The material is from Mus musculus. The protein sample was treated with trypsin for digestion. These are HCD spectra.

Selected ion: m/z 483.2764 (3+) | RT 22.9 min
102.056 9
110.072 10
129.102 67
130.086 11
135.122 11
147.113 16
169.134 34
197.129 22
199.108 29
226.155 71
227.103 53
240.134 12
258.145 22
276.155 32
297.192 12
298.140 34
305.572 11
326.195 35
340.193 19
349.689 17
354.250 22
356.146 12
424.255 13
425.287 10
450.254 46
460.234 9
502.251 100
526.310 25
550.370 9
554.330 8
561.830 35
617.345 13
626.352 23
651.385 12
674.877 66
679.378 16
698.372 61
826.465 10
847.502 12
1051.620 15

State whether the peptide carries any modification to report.
Negative.

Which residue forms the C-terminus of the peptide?
K = lysine.

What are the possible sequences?
1) VPEAPKKPVPEEK [99%]

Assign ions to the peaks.
102.056 = Imm-E, 129.102 = y1-H2O, 130.086 = y1-NH3, 147.113 = y1, 169.134 = a2, 197.129 = b2, 199.108 = int PE-CO, 226.155 = int PK, 227.103 = int PE, 258.145 = y2-H2O, 276.155 = y2, 297.192 = int APK, 298.140 = int PEA, 349.689 = y6++, 354.250 = int PKK, 356.146 = int PEE, 424.255 = b8++, 425.287 = int APKK, 450.254 = y12+++, 502.251 = y4, 526.310 = y9++, 550.370 = int PKKPV, 561.830 = y10++, 617.345 = y11-H2O++, 626.352 = y11++, 651.385 = int PEAPKK, 674.877 = y12++, 698.372 = y6, 826.465 = y7, 847.502 = b8, 1051.620 = y9